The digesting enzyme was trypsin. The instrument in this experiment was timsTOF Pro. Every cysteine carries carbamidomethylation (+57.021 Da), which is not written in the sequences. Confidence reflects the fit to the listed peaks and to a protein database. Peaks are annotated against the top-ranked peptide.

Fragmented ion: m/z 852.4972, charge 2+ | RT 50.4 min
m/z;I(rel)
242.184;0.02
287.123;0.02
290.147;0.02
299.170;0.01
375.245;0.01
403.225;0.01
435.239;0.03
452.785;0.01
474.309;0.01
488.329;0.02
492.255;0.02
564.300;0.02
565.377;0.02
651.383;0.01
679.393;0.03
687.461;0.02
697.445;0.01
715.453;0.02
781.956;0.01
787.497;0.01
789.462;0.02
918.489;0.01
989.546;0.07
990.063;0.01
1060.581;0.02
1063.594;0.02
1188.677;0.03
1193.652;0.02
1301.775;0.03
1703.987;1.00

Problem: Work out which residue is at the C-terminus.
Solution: Arginine, R.

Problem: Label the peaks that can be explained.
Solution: {"435.239": "y3", "492.255": "y4", "789.462": "y7", "989.546": "y9", "1060.581": "y10", "1188.677": "y11", "1301.775": "y12", "651.383": "y12^2", "715.453": "b7", "697.445": "b7-H2O", "687.461": "a7", "1703.987": "precursor"}

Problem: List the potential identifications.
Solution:
1. AAIFLKAAELIAGPYR	very high

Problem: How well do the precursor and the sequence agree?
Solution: By calculation the m/z is 852.4958, which means an error of +1.7 ppm.